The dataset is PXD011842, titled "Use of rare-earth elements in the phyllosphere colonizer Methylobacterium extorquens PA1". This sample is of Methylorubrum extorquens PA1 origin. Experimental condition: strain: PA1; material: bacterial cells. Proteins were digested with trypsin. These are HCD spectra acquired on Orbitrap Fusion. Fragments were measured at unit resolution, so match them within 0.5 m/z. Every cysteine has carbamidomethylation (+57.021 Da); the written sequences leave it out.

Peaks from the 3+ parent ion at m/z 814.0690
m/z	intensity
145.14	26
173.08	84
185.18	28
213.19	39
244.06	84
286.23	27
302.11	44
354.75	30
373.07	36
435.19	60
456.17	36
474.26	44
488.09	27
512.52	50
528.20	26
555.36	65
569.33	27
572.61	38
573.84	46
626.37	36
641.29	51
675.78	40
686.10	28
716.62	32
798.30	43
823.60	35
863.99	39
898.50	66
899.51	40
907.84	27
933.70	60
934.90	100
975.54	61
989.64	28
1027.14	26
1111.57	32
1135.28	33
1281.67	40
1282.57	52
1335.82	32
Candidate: [Carbamyl]-EAETVAAMAELGLSSEHVHFLR
Reliability: highly likely
Mods: carbamylation on the N-terminus
Error: -0.0 ppm
Share of listed intensity explained: 39%
Backbone bonds with an ion: 9 of 21
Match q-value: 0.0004
Stretches of unproven order: V5-M8, A9-L11, G12-L13, S14-V18, F20-R22
Fragment assignments:
145.14	26	a1
173.08	84	b1
185.18	28	none
213.19	39	none
244.06	84	b2
286.23	27	none
302.11	44	none
354.75	30	none
373.07	36	b3
435.19	60	y3
456.17	36	b4-H2O
474.26	44	b4
488.09	27	none
512.52	50	none
528.20	26	none
555.36	65	none
569.33	27	none
572.61	38	y4
573.84	46	none
626.37	36	none
641.29	51	y11^2
675.78	40	none
686.10	28	none
716.62	32	none
798.30	43	y14^2
823.60	35	none
863.99	39	none
898.50	66	none
899.51	40	none
907.84	27	none
933.70	60	none
934.90	100	b18^2 or y17^2
975.54	61	none
989.64	28	none
1027.14	26	none
1111.57	32	y9
1135.28	33	none
1281.67	40	y11
1282.57	52	none
1335.82	32	none